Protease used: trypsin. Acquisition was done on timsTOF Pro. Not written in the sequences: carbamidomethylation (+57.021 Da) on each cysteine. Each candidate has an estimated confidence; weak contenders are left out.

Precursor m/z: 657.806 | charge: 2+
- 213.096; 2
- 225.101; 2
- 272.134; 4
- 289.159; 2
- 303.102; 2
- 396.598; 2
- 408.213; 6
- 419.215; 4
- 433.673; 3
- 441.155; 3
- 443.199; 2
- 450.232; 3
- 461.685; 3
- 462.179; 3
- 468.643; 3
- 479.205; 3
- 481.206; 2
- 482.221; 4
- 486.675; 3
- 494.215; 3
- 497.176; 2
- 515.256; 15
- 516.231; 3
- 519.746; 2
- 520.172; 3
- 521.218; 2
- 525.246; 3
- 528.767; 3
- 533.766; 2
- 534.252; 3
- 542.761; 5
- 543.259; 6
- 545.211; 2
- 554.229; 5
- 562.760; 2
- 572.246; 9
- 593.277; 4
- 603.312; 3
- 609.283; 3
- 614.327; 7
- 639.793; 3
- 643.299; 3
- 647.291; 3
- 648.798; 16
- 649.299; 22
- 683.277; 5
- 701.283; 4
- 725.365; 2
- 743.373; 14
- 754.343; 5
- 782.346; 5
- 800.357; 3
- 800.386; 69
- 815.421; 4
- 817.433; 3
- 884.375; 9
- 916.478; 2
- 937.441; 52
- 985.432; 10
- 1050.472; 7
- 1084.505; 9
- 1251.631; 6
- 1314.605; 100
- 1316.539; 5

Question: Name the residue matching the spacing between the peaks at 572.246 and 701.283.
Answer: Between the peaks lies a gap of 129.037, matching glutamate (E), for which the residue mass is 129.043.

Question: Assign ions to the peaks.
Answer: y2 = 289.159, y4 = 515.256, y5 = 614.327, y6 = 743.373, y7 = 800.386, y8 = 937.441, y9 = 1084.505, y9^2 = 542.761, y10^2 = 593.277, b5 = 572.246, b6 = 701.283, b7 = 800.357, y2-NH3 = 272.134, y6-H2O = 725.365, y9-H2O^2 = 533.766, y9-NH3^2 = 534.252, b5-H2O = 554.229, b6-H2O = 683.277, b7-H2O = 782.346, prec-H2O^2 = 648.798, prec-NH3^2 = 649.299, prec = 1314.605, int TFHG = 443.199, y9^2+i = 543.259

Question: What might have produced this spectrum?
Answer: {"ETFHGEVPENR": "99%"}